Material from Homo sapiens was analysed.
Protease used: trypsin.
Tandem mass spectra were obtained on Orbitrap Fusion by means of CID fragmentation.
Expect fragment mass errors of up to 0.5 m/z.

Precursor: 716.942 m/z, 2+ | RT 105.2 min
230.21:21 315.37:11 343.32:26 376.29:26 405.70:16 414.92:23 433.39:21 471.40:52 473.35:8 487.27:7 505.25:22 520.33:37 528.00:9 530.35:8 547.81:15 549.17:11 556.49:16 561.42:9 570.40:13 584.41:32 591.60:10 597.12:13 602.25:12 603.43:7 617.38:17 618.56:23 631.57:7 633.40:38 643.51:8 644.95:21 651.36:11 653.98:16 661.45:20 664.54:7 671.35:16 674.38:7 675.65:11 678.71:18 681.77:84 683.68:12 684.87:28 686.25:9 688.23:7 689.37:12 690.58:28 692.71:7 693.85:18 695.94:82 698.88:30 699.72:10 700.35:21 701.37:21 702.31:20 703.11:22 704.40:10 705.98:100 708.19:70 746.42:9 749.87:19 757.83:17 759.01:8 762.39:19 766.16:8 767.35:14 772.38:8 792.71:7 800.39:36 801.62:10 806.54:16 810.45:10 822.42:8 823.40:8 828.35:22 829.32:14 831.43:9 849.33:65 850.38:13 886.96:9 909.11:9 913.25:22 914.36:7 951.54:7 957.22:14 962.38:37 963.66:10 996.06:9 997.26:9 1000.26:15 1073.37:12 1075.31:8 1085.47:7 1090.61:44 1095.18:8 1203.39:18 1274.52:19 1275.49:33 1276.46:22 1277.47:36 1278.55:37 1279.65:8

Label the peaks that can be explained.
a1 = 315.37, b1 = 343.32, y1 = 376.29, y2 = 433.39, b2 = 471.40, y3 = 520.33, a3 = 556.49, b3 = 584.41, y4 = 633.40, a4 = 643.51, b4 = 671.35, p-H2O 2+ = 708.19, y5 = 762.39, b5 = 800.39, y6-H2O = 831.43, y6 = 849.33, y6 13C = 850.38, y7 = 962.38, y8 = 1090.61

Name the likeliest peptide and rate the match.
[+229.1629]-LQISELSGK[+229.1629] - 99%

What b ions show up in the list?
b1, b2, b3, b4 and b5.

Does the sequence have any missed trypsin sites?
Count: 0.

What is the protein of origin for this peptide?
Microtubule cross-linking factor 1 (MTCL1, Q9Y4B5), residues 703 to 711.